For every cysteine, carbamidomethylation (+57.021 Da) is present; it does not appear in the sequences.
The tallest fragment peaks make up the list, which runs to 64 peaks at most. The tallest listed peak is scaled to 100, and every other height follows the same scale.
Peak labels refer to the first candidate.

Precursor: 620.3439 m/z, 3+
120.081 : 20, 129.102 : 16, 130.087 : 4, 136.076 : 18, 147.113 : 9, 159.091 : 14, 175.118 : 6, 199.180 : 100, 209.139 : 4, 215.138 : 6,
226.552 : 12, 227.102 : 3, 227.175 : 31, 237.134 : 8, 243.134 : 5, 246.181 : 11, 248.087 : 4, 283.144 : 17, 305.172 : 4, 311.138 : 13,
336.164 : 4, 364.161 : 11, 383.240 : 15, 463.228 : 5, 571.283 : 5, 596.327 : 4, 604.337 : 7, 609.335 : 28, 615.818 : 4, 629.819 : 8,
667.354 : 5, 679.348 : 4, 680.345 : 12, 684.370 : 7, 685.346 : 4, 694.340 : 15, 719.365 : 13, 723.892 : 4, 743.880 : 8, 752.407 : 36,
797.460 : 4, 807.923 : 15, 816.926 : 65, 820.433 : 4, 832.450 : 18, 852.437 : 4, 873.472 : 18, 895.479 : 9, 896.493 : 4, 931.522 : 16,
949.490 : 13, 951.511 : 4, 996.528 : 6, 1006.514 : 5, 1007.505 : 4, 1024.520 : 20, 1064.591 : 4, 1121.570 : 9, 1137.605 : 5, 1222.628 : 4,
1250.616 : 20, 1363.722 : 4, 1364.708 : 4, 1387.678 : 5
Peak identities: 147.113 [y1 +K], 246.181 [y2 +V], 383.240 [y3 +H], 609.335 [y5 +PE], 305.172 [y5²⁺], 852.437 [y7 +GW], 949.490 [y8 +P], 667.354 [y11²⁺ +DRL], 723.892 [y12²⁺ +L], 752.407 [y13²⁺ +G], 816.926 [y14²⁺ +E], 873.472 [y15²⁺ +L], 227.175 [b2 +LL], 129.102 [y1-H2O], 130.087 [y1-NH3], 807.923 [y14-H2O²⁺], 199.180 [a2], 209.139 [int. HV-CO], 215.138 [int. LE-CO], 227.102 [int. PE], 237.134 [int. HV], 243.134 [int. LE], 364.161 [int. PEH], 463.228 [int. PEHV], 159.091 [Imm-W]
Peptide: LLEGLDRLPGWPEHVK - 0.99
Modifications: none
Formula: C86H135N23O23
Share of listed intensity explained: 57%
Bonds covered: 11 of 15
Observed mass: 1858.010 Da

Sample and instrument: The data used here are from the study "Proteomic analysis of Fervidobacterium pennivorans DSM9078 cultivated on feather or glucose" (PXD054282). Taxonomy: Fervidobacterium pennivorans DSM 9078. Sample conditions: strain: DSM 9078; genome: CP003260. The digest was prepared with trypsin. Spectra were acquired on Orbitrap Exploris 480.